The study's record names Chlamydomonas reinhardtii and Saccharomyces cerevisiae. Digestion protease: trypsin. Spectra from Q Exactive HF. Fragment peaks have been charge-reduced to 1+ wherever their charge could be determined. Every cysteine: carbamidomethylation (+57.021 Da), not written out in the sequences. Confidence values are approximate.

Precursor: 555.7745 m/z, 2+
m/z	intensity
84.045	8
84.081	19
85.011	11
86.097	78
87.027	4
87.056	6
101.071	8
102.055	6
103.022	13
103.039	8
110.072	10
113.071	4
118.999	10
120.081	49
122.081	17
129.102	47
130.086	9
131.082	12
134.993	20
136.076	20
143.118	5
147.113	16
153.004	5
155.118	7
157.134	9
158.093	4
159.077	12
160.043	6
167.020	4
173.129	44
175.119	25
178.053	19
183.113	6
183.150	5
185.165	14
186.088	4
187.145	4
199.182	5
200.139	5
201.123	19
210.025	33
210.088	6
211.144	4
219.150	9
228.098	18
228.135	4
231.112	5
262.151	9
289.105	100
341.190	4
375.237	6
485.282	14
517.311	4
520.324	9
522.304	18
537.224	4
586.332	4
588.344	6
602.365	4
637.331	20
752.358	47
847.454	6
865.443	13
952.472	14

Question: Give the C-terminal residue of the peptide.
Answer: Arginine (R)

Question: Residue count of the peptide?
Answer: It has 10 residues.

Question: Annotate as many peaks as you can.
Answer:
mz,ion
175.12,y1
262.15,y2
375.24,y3
522.30,y4
637.33,y5
752.36,y6
865.44,y7
952.47,y8
159.08,b2
158.09,y1-17
228.10,b3-18
131.08,a2
86.10,imm L/I
120.08,imm F

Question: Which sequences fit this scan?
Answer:
- ASSLDDFISR	99%

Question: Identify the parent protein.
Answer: SMY2 homolog 2 (SYH1, Q02875, Saccharomyces cerevisiae), residues 636 to 645.

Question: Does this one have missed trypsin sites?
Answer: None present.